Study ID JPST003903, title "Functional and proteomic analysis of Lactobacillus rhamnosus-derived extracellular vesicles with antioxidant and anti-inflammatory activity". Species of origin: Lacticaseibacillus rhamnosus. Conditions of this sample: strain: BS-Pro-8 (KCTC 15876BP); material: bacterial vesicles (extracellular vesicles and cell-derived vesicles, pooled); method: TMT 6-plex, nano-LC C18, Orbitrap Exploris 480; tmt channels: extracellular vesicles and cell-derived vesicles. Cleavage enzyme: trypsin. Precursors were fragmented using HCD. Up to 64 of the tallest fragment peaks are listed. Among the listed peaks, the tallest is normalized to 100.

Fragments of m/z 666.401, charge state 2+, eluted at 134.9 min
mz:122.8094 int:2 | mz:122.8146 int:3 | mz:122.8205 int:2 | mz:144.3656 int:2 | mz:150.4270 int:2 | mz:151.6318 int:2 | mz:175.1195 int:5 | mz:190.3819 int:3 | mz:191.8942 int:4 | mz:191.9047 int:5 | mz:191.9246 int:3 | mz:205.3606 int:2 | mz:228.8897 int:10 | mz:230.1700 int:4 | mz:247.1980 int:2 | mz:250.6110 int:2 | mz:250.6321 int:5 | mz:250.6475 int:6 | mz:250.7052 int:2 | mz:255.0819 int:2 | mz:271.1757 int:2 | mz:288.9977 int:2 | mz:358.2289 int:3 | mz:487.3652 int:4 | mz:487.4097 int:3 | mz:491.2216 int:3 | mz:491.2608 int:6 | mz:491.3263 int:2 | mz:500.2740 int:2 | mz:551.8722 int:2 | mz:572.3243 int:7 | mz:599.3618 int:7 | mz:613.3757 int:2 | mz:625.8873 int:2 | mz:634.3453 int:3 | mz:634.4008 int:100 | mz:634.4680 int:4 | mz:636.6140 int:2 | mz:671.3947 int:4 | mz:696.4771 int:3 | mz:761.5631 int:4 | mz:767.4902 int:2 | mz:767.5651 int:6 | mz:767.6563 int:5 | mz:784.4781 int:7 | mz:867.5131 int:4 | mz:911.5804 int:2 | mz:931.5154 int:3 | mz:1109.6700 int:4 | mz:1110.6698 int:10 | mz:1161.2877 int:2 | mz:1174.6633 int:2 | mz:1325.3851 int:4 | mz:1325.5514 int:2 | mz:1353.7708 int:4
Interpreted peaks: 175.1195 y1 | 358.2289 b1 | 572.3243 b3 | 671.3947 b4 | 784.4781 b5 | 931.5154 b6 | 271.1757 y2-NH3 | 696.4771 y6-CH4SO | 867.5131 b6-CH4SO | 634.4008 p-CH4SO²⁺ | 230.1700 whole tag
Call: (tmt)-QVDVLM(ox)LLR (prob. 90%)
PTMs: a TMT 6/10/11-plex tag on the N-terminus and oxidation on M6
Intensity explained: 49%
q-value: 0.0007
Source protein: Aspartate carbamoyltransferase (pyrB, A0AAC9LZZ2)
Position in protein: 215-223
Taxon: Lacticaseibacillus rhamnosus
Precursor neutral mass: 1330.787 Da